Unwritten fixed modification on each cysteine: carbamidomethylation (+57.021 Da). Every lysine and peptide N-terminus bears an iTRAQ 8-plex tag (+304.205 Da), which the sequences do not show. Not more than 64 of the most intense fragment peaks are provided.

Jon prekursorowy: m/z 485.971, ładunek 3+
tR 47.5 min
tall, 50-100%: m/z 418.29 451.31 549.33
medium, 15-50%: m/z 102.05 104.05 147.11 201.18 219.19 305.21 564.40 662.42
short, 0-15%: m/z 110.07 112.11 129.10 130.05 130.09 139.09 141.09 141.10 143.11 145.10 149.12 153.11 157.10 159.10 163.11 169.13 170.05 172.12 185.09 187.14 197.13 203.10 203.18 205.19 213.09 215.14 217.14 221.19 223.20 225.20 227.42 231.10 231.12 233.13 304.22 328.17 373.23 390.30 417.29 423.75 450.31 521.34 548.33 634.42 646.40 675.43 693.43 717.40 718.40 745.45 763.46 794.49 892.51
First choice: LMLTELK
Confidence: high
Modified residues: only the fixed ones | Chemical formula: C52[13C]14H118N14[15N]2O17S | Calculated mass: 1454.8992 Da | Bond coverage: 6 of 6 | Taxon: Capra hircus | Residues the ladder does not order: none
Peak assignments: {"y1+": 451.31, "y2+": 564.40, "y3+": 693.43, "y4+": 794.49, "b1+": 418.29, "b2+": 549.33, "b3+": 662.42, "b4+": 763.46, "b5+": 892.51, "y3-H2O+": 675.43, "b4-H2O+": 745.45, "a1+": 390.30, "a2+": 521.34, "a3+": 634.42, "E immonium": 102.05, "M immonium": 104.05, "cleaved tag": 305.21}

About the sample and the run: Sample species: Capra hircus. Recorded for this sample: strain: Anhui white goat; material: ovary; itraq mix: prepubertal and pubertal ovaries. enzyme=trypsin. The spectra were recorded on Q Exactive HF.